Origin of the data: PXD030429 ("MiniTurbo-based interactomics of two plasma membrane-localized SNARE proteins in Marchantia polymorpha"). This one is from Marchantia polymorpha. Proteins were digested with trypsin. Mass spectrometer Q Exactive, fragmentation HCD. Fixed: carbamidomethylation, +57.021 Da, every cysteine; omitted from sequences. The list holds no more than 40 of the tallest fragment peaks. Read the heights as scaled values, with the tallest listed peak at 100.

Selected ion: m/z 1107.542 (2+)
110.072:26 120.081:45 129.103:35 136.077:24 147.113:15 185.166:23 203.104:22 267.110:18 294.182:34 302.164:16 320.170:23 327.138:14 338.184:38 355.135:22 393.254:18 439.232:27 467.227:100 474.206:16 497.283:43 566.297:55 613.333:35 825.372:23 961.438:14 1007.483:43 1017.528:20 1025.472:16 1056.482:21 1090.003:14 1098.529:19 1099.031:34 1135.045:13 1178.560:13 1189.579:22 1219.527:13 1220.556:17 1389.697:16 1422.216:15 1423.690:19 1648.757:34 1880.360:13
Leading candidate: LSHEVSGDSLGDEFKGYVFK (near certain)
PTMs: none
Elemental formula: C100H148N24O33
Backbone bonds with an ion: 11 of 19
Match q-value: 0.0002
Observed mass: 2213.069 Da
Order taken from the database: L1-S2, S6-D8, S9-L10, G11-D12, E13-K15, G16-Y17
Fragment ions:
  147.113 y1
  294.182 y2
  393.254 y3
  613.333 y5
  1017.528 y8
  1189.579 y10
  1389.697 y12
  1648.757 y15
  1007.483 y18++
  338.184 b3
  467.227 b4
  566.297 b5
  825.372 b8
  1025.472 b10
  129.103 y1-H2O
  320.170 b3-H2O
  439.232 a4
  1098.529 precursor-H2O++
  1099.031 precursor-NH3++
  267.110 internal HE
  110.072 Imm-H
  120.081 Imm-F
  136.077 Imm-Y